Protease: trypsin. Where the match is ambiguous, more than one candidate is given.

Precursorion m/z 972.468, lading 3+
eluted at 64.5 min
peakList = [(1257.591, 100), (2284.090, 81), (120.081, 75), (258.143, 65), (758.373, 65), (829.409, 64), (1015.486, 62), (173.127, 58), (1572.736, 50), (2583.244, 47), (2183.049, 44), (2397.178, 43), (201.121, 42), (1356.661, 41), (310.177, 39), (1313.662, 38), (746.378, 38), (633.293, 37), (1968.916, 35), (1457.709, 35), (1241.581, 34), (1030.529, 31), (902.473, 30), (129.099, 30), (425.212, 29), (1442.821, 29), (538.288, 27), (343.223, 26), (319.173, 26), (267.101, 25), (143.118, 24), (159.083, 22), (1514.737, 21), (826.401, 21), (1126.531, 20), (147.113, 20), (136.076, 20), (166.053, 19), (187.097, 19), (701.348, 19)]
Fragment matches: {"2284.090": "y24", "120.081": "imm. F", "2583.244": "y27", "2183.049": "y23", "2397.178": "y25", "1356.661": "y28-H2O(2+)", "1313.662": "y14", "746.378": "y8", "633.293": "y7", "1968.916": "y21", "1457.709": "y16", "1030.529": "y12", "902.473": "y10", "319.173": "y3", "1514.737": "y17", "826.401": "y18(2+)"}
Best match: NAFGELTTLSETHGGSPWGAGVIAGADGSR (99%)
Modifications: none
Chemical formula: C125H191N37O44
Theoretical neutral mass: 2914.3846 Da
Intensity explained: 41%
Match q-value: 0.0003
Looks chimeric with: SLGIDTVNQWAGYLDYK/2 at m/z 971.98, with y1 147.113, b3 258.143, y2 310.177, y4 538.288, y5 701.348, y6 758.373, y7 829.409, y8 1015.486, y10 1257.591, y13 1572.736